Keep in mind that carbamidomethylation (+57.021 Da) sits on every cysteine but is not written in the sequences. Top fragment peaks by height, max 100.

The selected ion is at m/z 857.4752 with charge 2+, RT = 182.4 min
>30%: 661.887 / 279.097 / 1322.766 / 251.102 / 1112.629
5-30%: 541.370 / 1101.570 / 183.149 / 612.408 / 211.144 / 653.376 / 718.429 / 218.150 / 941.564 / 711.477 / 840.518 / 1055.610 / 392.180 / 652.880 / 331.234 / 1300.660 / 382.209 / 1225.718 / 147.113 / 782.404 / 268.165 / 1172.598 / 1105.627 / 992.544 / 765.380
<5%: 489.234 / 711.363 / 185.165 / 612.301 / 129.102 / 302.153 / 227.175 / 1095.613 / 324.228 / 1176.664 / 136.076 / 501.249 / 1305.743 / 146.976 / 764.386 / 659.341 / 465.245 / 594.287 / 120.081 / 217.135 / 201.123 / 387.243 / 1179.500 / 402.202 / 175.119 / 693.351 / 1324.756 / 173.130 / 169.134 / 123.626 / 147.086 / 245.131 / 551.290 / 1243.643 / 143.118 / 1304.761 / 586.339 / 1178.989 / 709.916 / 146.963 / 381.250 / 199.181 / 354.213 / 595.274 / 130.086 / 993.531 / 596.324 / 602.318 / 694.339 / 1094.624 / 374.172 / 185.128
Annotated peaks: {"129.102": "y1-18", "130.086": "y1-17", "136.076": "Imm-Y", "147.113": "y1", "183.149": "internal-LP-28", "185.128": "internal-IA", "199.181": "internal-II-28", "201.123": "y2-17", "211.144": "internal-LP", "218.150": "y2", "227.175": "internal-II", "251.102": "a2", "268.165": "internal-PLG", "279.097": "b2", "324.228": "internal-LPL", "331.234": "y3", "374.172": "b3-18", "381.250": "internal-LPLG", "382.209": "internal-PLGN", "392.180": "b3", "489.234": "b4", "541.370": "y5", "602.318": "b5", "612.301": "internal-PLGNTE", "612.408": "y6", "652.880": "y13-18^2", "653.376": "y13-17^2", "659.341": "b6", "661.887": "y13^2", "709.916": "y14-17^2", "711.477": "y7", "718.429": "y14^2", "840.518": "y8", "941.564": "y9", "1055.610": "y10", "1094.624": "y11-18", "1095.613": "y11-17", "1112.629": "y11", "1225.718": "y12", "1304.761": "y13-18", "1305.743": "y13-17", "1322.766": "y13"}
Peptide call: DYLPLGNTEVAPIIAK, secure
Modifications: none
Theoretical neutral mass: 1712.9349 Da
Error: +0.6 ppm
Backbone bonds with an ion: 13 of 15
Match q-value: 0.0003
Neutral mass: 1712.936 Da
Specificity: one end was not made by the enzyme
Residues whose order the peaks leave open: D1-Y2, P12-I13

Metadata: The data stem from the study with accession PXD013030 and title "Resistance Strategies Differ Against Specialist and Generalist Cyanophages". Experimental condition: organism: Synechococcus; treatment: cyanophage infection. Proteolytic enzyme: trypsin. Spectra were recorded on Q Exactive using HCD fragmentation.